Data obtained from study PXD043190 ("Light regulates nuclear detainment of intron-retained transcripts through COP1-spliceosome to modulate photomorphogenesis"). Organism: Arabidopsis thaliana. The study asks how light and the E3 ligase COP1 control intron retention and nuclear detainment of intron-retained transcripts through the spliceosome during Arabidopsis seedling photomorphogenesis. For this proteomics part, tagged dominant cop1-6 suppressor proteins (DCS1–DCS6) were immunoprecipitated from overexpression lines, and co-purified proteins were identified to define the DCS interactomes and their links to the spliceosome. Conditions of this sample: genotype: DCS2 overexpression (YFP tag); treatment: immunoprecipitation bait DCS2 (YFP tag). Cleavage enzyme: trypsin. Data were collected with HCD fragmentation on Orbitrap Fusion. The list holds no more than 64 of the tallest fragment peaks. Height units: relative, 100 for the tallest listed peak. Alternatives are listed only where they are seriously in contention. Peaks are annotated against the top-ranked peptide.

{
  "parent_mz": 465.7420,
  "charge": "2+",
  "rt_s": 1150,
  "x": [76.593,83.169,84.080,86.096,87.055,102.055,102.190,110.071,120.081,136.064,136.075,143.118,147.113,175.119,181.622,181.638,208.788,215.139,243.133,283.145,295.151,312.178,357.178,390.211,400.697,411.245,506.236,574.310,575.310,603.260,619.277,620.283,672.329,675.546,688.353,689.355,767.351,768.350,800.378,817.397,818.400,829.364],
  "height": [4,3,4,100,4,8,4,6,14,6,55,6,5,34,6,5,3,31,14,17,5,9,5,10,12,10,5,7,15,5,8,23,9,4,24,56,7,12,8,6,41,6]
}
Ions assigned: immonium L/I 86.096, immonium Y 136.075, y1+ 175.119, a2+ 215.139, y5+ 688.353, b2+ 243.133, y3+ 411.245, y2+ 312.178, y6-NH3+ 800.378, immonium E 102.055, y4+ 574.310, immonium H 110.071, y6+ 817.397, y2-NH3+ 295.151, b3+ 357.178, immonium N 87.055
Leading candidate: IENYVHR [very high]
Formula: C41H63N13O12
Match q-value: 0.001
Stretches of unproven order: none